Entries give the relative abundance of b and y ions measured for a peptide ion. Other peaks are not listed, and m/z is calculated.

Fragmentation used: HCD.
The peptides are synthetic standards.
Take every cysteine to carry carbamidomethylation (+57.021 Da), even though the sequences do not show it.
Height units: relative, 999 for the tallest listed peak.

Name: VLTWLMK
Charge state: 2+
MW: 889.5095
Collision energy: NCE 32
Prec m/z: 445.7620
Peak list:
- [147.113,290] y1
- [213.160,313] b2
- [278.153,416] y2
- [314.207,280] b3
- [391.237,330] y3
- [577.317,196] y4
- [678.364,999] y5
- [791.448,340] y6

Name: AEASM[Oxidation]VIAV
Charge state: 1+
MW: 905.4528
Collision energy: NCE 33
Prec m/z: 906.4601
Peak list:
- [189.123,70] y2
- [201.087,550] b2
- [272.124,775] b3
- [302.207,39] y3
- [359.156,386] b4
- [506.192,993] b5
- [605.260,999] b6
- [718.344,145] b7

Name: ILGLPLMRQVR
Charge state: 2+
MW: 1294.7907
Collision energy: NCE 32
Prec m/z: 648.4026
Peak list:
- [175.119,678] y1
- [227.175,448] b2
- [274.187,35] y2
- [284.197,999] b3
- [397.281,67] b4
- [402.246,57] y3
- [450.266,323] y7(2+)
- [506.808,79] y8(2+)
- [535.319,191] y9(2+)
- [558.347,24] y4
- [591.861,206] y10(2+)
- [689.388,29] y5
- [894.559,37] b8
- [899.524,370] y7
- [1069.630,122] y9
- [1121.686,306] b10

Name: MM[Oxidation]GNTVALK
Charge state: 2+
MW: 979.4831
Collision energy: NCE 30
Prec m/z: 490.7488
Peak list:
- [147.113,261] y1
- [260.197,150] y2
- [279.083,109] b2
- [331.234,193] y3
- [425.229,163] y8(2+)
- [430.302,55] y4
- [531.350,62] y5
- [551.195,15] b5
- [645.393,65] y6
- [702.414,999] y7
- [721.301,36] b7
- [849.450,355] y8

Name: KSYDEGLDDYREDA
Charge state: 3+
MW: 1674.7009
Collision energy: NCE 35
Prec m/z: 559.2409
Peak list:
- [205.082,67] y2
- [216.134,36] b2
- [312.137,11] b5(2+)
- [334.124,14] y3
- [340.648,15] b6(2+)
- [379.198,56] b3
- [490.226,234] y4
- [494.225,263] b4
- [623.267,99] b5
- [653.289,999] y5
- [671.799,29] b11(2+)
- [680.289,679] b6
- [768.316,469] y6
- [793.373,119] b7
- [793.834,47] b13(2+)
- [883.343,729] y7
- [908.400,45] b8
- [996.427,26] y8
- [1023.427,34] b9
- [1053.448,15] y9

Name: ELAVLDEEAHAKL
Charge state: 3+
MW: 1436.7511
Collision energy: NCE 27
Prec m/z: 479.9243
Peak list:
- [132.102,40] y1
- [234.650,5] y4(2+)
- [243.134,127] b2
- [260.197,68] y2
- [270.169,8] y5(2+)
- [314.171,51] b3
- [331.234,71] y3
- [334.690,10] y6(2+)
- [399.211,97] y7(2+)
- [413.239,8] b4
- [456.725,381] y8(2+)
- [468.293,65] y4
- [513.267,999] y9(2+)
- [539.330,71] y5
- [562.801,186] y10(2+)
- [598.320,175] y11(2+)
- [654.862,7] y12(2+)
- [668.373,64] y6
- [797.415,104] y7
- [912.442,211] y8
- [1025.526,94] y9
- [1124.595,5] y10

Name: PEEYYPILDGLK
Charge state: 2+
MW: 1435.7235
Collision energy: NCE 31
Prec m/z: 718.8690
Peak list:
- [147.113,255] y1
- [227.103,757] b2
- [260.197,60] y2
- [317.218,262] y3
- [356.145,665] b3
- [378.237,41] y7(2+)
- [432.245,160] y4
- [519.209,312] b4
- [545.329,191] y5
- [658.413,37] y6
- [682.272,104] b5
- [755.466,999] y7
- [918.529,397] y8
- [1081.593,269] y9
- [1210.635,357] y10
- [1339.678,180] y11

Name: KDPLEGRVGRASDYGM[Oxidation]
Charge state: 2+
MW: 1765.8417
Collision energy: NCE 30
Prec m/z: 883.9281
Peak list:
- [166.053,14] y1
- [223.075,7] y2
- [244.129,11] b2
- [454.266,4] b4
- [554.815,4] b10(2+)
- [583.309,14] b5
- [592.777,31] y11(2+)
- [633.849,5] b12(2+)
- [657.299,4] y12(2+)
- [691.363,208] b13(2+)
- [762.367,999] y14(2+)
- [772.894,4] b14(2+)
- [801.405,22] b15(2+)
- [819.881,29] y15(2+)
- [872.357,5] y8
- [971.425,5] y9
- [1184.548,6] y11

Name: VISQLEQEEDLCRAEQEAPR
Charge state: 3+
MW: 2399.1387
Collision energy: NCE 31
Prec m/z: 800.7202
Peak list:
- [175.119,49] y1
- [213.160,212] b2
- [272.172,33] y2
- [300.192,33] b3
- [343.209,67] y3
- [428.250,38] b4
- [558.764,30] y9(2+)
- [600.310,31] y5
- [615.306,172] y10(2+)
- [672.820,69] y11(2+)
- [729.353,19] y6
- [737.341,127] y12(2+)
- [800.390,609] y7
- [800.885,306] b13(2+)
- [801.862,146] y13(2+)
- [865.892,260] y14(2+)
- [930.413,640] y15(2+)
- [986.955,479] y16(2+)
- [1050.984,107] y17(2+)
- [1094.500,999] y18(2+)
- [1116.521,40] y9
- [1151.042,41] y19(2+)

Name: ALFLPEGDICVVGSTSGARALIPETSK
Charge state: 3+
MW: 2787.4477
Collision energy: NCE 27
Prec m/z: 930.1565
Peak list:
- [147.113,5] y1
- [185.128,134] b2
- [234.145,6] y2
- [332.197,700] b3
- [335.193,22] y3
- [445.281,91] b4
- [542.334,6] b5
- [561.288,200] y5
- [674.372,17] y6
- [709.386,6] y14(2+)
- [737.897,42] y15(2+)
- [787.431,43] y16(2+)
- [836.965,18] y17(2+)
- [843.425,15] b8
- [916.980,49] y18(2+)
- [973.522,50] y19(2+)
- [1031.036,25] y20(2+)
- [1058.049,8] b21(2+)
- [1059.547,93] y21(2+)
- [1124.068,35] y22(2+)
- [1142.653,8] y11
- [1172.594,999] y23(2+)
- [1229.136,58] y24(2+)
- [1302.671,28] y25(2+)
- [1474.786,29] y15
- [1573.854,17] y16

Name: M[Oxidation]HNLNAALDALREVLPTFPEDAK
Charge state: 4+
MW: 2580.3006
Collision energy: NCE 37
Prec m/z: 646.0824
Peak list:
- [147.113,191] y1
- [218.150,332] y2
- [280.140,76] y5(2+)
- [285.102,342] b2
- [333.177,205] y3
- [349.158,187] b6(2+)
- [399.145,135] b3
- [452.724,92] y8(2+)
- [512.229,127] b4
- [559.272,999] y5
- [626.271,152] b5
- [697.309,267] b6
- [706.341,313] y6
- [733.364,433] b13(2+)
- [768.346,156] b7
- [782.899,207] b14(2+)
- [807.388,168] y7
- [839.441,225] b15(2+)
- [850.946,105] y15(2+)
- [904.441,362] y8
- [907.488,109] y16(2+)